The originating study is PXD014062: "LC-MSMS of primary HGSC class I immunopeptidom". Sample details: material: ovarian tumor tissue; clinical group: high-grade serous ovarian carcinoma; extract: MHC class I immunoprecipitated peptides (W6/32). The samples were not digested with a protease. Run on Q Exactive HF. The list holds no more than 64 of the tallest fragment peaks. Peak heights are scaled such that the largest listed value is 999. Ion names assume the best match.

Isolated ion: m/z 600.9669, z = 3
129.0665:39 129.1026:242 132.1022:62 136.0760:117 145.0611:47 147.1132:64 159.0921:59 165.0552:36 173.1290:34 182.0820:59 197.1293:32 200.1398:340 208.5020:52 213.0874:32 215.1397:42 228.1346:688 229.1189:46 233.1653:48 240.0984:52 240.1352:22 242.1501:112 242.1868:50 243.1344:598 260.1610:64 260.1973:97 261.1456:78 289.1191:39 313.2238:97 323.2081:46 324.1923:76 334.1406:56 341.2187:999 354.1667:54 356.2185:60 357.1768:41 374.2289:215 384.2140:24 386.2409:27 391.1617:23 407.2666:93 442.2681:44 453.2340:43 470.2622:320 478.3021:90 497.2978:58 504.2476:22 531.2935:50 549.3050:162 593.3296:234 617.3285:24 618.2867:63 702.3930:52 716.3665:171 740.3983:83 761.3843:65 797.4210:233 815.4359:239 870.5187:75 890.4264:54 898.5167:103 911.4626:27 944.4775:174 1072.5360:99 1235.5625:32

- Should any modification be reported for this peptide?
  No, nothing to report.

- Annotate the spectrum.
  147.1132 -> y1 | 260.1973 -> y2 | 407.2666 -> y3 | 478.3021 -> y4 | 593.3296 -> y5 | 740.3983 -> y6 | 797.4210 -> y7 | 911.4626 -> y8 | 145.0611 -> b2 | 386.2409 -> b4 | 549.3050 -> b5 | 761.3843 -> b7 | 890.4264 -> b8 | 129.1026 -> y1-H2O | 242.1868 -> y2-H2O | 1235.5625 -> y11-NH3 | 618.2867 -> y11-NH3²⁺ | 240.1352 -> b3-H2O | 531.2935 -> b5-H2O | 334.1406 -> int(FDA) | 391.1617 -> int(GFDA) | 504.2476 -> int(KYPD) | 136.0760 -> immonium Y

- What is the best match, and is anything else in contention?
  GSLKYPDENGFDAFLK (firm, 99%)

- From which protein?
  Nardilysin (NRDC, O43847), residues 242 to 257.

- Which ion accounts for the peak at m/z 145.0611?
  Ion: b2. m/z: 145.0611. Corresponds to the first 2 residues (GS), charge 1+.

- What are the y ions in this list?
  y1, y2, y3, y4, y5, y6, y7 and y8.

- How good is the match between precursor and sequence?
  Calculation gives m/z 600.9649, hence an error of +3.2 ppm.